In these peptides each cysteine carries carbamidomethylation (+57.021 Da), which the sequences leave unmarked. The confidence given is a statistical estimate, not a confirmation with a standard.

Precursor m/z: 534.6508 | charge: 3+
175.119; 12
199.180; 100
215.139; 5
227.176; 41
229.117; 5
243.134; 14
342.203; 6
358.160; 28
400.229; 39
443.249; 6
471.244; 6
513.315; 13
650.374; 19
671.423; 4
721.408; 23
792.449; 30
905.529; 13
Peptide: LLLEDLLAAHLPGAR
Match probability: 0.99
Chemical formula: C73H124N20O20 | Monoisotopic mass: 1600.9301 Da | Backbone bonds with an ion: 8 of 14 | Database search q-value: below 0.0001 | Neutral mass: 1600.931 Da | Stretches of unproven order: L3-L6, P12-A14
Assignments:
175.119 → y1
199.180 → a2
215.139 → internal LE-CO
227.176 → b2
229.117 → internal DL
243.134 → internal LE
342.203 → internal DLL
358.160 → internal LED
400.229 → y4
471.244 → internal LLED
513.315 → y5
650.374 → y6
721.408 → y7
792.449 → y8
905.529 → y9

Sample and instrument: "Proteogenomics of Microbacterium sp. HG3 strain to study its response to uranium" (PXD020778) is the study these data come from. Taxonomy: Microbacterium sp. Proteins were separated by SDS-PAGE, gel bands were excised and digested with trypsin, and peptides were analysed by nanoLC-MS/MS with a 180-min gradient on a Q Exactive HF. The peptides result from digestion with trypsin. The instrument used was Q Exactive HF.